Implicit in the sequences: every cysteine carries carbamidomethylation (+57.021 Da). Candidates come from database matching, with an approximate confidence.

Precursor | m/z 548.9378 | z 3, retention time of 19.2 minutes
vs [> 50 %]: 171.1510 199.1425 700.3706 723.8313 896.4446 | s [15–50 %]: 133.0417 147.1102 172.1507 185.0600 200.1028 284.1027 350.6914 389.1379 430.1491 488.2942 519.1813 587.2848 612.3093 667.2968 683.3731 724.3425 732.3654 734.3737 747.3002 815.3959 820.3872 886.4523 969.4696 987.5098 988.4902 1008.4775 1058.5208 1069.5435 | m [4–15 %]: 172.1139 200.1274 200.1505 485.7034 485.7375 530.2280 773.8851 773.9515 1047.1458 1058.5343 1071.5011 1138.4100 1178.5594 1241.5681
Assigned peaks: y4 488.2942; y6 +PD 700.3706; y6^2+ 350.6914; y7 +D 815.3959; y8 +A 886.4523; y10 +AT 1058.5208; y12^2+ +DC 667.2968; y13^2+ +I 723.8313; b2 +VV 199.1425; b5 +IDC 587.2848; y9-H2O 969.4696; y9-NH3^2+ 485.7375; a2 171.1510; immonium C(cam) 133.0417
Possible peptides:
1. VVIDCATADPDGQKR | 99%
Monoisotopic mass: 1643.7937 Da
Precursor error: -1.3 ppm
From protein: ATP citrate synthase (LOC101493140, A0A1S2XIE3)
Protein positions: 319-333
Species: Cicer arietinum
Neutral mass: 1643.792 Da

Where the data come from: organism=Cicer arietinum. Proteins were proteolysed with trypsin. Data acquired on TripleTOF 6600.